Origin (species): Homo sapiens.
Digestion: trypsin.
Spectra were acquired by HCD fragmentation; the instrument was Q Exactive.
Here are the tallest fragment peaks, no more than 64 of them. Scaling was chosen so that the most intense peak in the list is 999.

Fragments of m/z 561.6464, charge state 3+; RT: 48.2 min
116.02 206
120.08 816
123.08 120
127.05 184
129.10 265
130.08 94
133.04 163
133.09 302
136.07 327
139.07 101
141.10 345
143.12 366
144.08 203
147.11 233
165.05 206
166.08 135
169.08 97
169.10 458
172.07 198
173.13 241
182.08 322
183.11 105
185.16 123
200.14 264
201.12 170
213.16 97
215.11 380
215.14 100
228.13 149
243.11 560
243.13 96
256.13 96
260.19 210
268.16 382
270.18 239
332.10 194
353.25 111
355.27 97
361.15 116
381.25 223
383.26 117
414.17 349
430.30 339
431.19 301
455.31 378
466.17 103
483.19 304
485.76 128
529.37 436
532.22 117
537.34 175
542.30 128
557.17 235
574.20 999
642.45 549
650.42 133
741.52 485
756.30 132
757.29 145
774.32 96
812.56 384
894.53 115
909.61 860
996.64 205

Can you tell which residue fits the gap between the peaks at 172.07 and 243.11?
Delta = 71.04; match: alanine (A) (residue mass 71.04).

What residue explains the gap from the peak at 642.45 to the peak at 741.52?
A difference of 99.07 is observed; it matches valine (V), residue mass 99.07.

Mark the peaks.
[(129.10, "y(1)-H2O+"), (130.08, "y(1)-NH3+"), (133.04, "Imm-C(cam)"), (141.10, "int. PA-CO"), (144.08, "a(1)+"), (147.11, "y(1)+"), (169.10, "int. PA"), (172.07, "b(1)+"), (173.13, "int. LS-CO"), (183.11, "int. LS-H2O"), (185.16, "int. VI-CO"), (201.12, "int. LS"), (213.16, "int. VI"), (215.11, "a(2)+"), (243.11, "b(2)+"), (256.13, "int. SPA"), (260.19, "y(2)+"), (268.16, "int. PAV"), (270.18, "int. IVG"), (332.10, "int. GNC[+57.0215]"), (355.27, "y(3)-H2O+"), (361.15, "int. C[+57.0215]LS"), (381.25, "int. PAVI"), (383.26, "int. AVIV"), (414.17, "b(4)+"), (430.30, "y(4)+"), (455.31, "y(9)++"), (529.37, "y(5)+"), (537.34, "int. PAVIVG"), (557.17, "b(5)-NH3+"), (574.20, "b(5)+"), (642.45, "y(6)+"), (741.52, "y(7)+"), (756.30, "b(7)-H2O+"), (757.29, "b(7)-NH3+"), (774.32, "b(7)+"), (812.56, "y(8)+"), (909.61, "y(9)+"), (996.64, "y(10)+")]

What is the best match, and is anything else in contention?
[+57.0215]-NAGNC[+57.0215]LSPAVIVGLLK
Probability: 85%
Other possibilities: another sequence or form (prob. 15%)

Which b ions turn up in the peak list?
b1, b2, b4, b5 and b7.